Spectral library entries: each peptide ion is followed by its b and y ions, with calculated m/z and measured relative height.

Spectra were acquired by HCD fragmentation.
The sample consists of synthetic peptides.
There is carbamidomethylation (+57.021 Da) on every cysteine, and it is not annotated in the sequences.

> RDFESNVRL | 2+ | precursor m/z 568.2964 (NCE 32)
132.10|10 y1
272.14|47 b2
274.63|2 b4++
288.20|8 y2
318.14|2 b5++
375.16|3 b6++
387.27|8 y3
419.20|10 b3
424.70|4 b7++
501.31|6 y4
502.75|100 b8++
548.25|60 b4
588.35|52 y5
635.28|19 b5
717.39|15 y6
749.32|83 b6
848.39|35 b7
864.46|54 y7
979.48|32 y8

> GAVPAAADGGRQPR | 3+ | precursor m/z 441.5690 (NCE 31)
129.07|3 b2
175.12|4 y1
228.13|4 b3
272.17|2 y2
307.18|1 y5++
325.19|1 b4
335.69|24 y6++
393.20|2 y7++
396.22|1 b5
400.23|1 y3
428.72|4 y8++
464.24|25 y9++
467.26|1 b6
499.76|41 y10++
548.29|100 y11++
597.82|3 y12++
670.37|3 y6
785.40|1 y7

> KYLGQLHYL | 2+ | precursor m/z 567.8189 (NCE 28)
132.10|2 y1
292.17|20 b2
295.17|57 y2
405.25|19 b3
420.74|99 b7++
432.22|44 y3
502.27|54 b8++
503.77|2 y8++
545.31|19 y4
590.33|5 b5
673.37|4 y5
703.41|35 b6
730.39|55 y6
840.47|87 b7
843.47|100 y7
1003.54|4 b8
1006.54|89 y8

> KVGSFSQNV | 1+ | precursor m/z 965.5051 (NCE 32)
232.13|33 y2
360.19|17 y3
372.22|15 b4
519.29|71 b5
606.32|60 b6
734.38|100 b7
837.41|26 y8
848.43|85 b8

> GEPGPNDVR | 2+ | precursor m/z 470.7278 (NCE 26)
175.12|1 y1
187.07|5 b2
274.19|12 y2
284.12|1 b3
300.66|3 y5++
329.17|1 y6++
341.15|1 b4
377.70|100 y7++
389.21|1 y3
503.26|1 y4
600.31|5 y5
657.33|7 y6
754.38|17 y7

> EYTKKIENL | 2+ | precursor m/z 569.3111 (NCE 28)
132.10|16 y1
246.14|48 y2
293.11|34 b2
372.73|4 y6++
375.19|10 y3
394.16|7 b3
423.26|36 y7++
446.74|4 b7++
488.27|6 y4
503.76|100 b8++
504.79|66 y8++
522.26|2 b4
616.37|38 y5
650.35|11 b5
744.46|37 y6
763.43|18 b6
845.51|85 y7
892.48|29 b7
1006.52|7 b8

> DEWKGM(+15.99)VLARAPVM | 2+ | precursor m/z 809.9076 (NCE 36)
150.06|40 y1
245.08|100 b2
249.13|23 y2
346.18|61 y3
417.22|28 y4
431.16|18 b3
573.32|44 y5
594.83|15 y11++
616.27|24 b5
644.35|83 y6
757.44|89 y7

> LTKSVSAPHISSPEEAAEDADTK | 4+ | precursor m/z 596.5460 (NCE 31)
147.11|36 y1
248.16|42 y2
434.22|27 y4
461.26|14 b9++
517.80|12 b10++
549.25|75 y5
569.30|12 b17+++
604.84|57 b12++
678.29|100 y6
717.88|78 b14++
746.36|11 b22+++
749.33|90 y7
782.40|68 b15++
817.92|24 b16++
820.37|37 y8
949.41|19 y9

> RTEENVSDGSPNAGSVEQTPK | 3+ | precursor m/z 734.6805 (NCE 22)
147.11|1 y1
244.17|9 y2
345.21|5 y3
365.18|4 b6++
408.70|2 b7++
458.74|1 y9++
466.21|2 b8++
473.27|4 y4
494.72|8 b9++
516.24|4 b4
538.24|11 b10++
564.29|100 y11++
602.31|9 y5
607.80|5 y12++
630.28|6 b5
636.31|3 y13++
643.78|6 b12++
679.30|26 b13++
701.38|7 y6
707.81|5 b14++
729.35|58 b6
737.34|2 y15++
751.33|3 b15++
788.41|8 y7
816.38|4 b7
845.44|31 y8
916.47|8 y9
929.41|3 b18++
931.41|5 b8
979.94|4 b19++
988.43|6 b9
1030.52|3 y10
1075.47|52 b10
1127.57|18 y11

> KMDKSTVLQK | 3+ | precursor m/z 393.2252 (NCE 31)
147.11|65 y1
252.14|6 b4++
275.17|53 y2
294.69|2 y5++
375.17|35 b3
388.26|100 y3
395.71|2 b7++
402.25|13 y7++
452.25|8 b8++
459.77|15 y8++
487.32|50 y4
503.26|23 b4
516.28|3 b9++
525.29|22 y9++
588.37|35 y5
590.30|4 b5
675.40|45 y6
691.34|7 b6
790.41|12 b7
803.50|12 y7
903.50|4 b8
918.53|10 y8